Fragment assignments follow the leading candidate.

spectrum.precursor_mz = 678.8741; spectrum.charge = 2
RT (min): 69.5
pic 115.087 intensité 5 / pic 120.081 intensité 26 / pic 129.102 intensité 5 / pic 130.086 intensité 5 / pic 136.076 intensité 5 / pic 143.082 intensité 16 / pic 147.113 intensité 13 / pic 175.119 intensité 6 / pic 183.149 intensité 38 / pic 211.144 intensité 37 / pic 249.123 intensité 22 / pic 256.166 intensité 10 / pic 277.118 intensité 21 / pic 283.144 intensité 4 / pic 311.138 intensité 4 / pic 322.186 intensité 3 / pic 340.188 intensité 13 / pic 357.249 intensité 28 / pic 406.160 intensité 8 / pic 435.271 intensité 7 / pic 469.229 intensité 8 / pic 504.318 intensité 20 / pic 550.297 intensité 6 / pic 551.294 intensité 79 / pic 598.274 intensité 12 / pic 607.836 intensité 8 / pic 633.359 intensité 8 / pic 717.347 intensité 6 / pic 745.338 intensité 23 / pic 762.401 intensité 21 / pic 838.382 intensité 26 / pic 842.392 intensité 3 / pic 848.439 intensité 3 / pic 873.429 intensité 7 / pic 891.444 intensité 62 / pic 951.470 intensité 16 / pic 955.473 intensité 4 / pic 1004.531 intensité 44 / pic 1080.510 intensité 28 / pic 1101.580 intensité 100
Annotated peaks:
y1 +K: 147.11
y3 +PI: 357.25
y4 +F: 504.32
y5 +E: 633.36
y6 +E: 762.40
y7 +E: 891.44
y8 +L: 1004.53
y9 +P: 1101.58
y9^2: 551.29
y10^2 +L: 607.84
b2 +AA: 143.08
b3 +L: 256.17
y1-18: 129.10
y1-17: 130.09
y7-18: 873.43
a2: 115.09
LP-28 internal: 183.15
LP internal: 211.14
PLE internal: 340.19
PLEE internal: 469.23
PLEEE internal: 598.27
PLEEEF internal: 745.34
immonium F: 120.08
Sequences that fit:
* AALPLEEEFPIK: 0.99
Modifications: none | Elemental formula: C64H101N13O19 | Mass error: -0.0 ppm | Matched intensity: 77% | Backbone bonds with an ion: 9 of 11 | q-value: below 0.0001 | Species: Sordaria macrospora | Precursor neutral mass: 1355.734 Da | Order not shown by the fragments: P10-I11
Likely co-fragmented peptide: FEELC(cam)QDLFR, 2+, precursor 678.82. Ions: y1 175.12, b2 277.12, y2 322.19, b3 406.16, y3 435.27, y4 550.30, y6 838.38, y7 951.47, y8 1080.51

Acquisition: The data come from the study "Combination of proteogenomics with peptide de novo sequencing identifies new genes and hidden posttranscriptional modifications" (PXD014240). Organism(s): Sordaria macrospora. Conditions of this sample: strain: R19027 (wild type); genotype: wild type; genome: PRJNA391581; material: mycelium; time: 7 days; medium: BMM liquid medium; method: trypsin digestion, pH 8. The sample was digested using trypsin.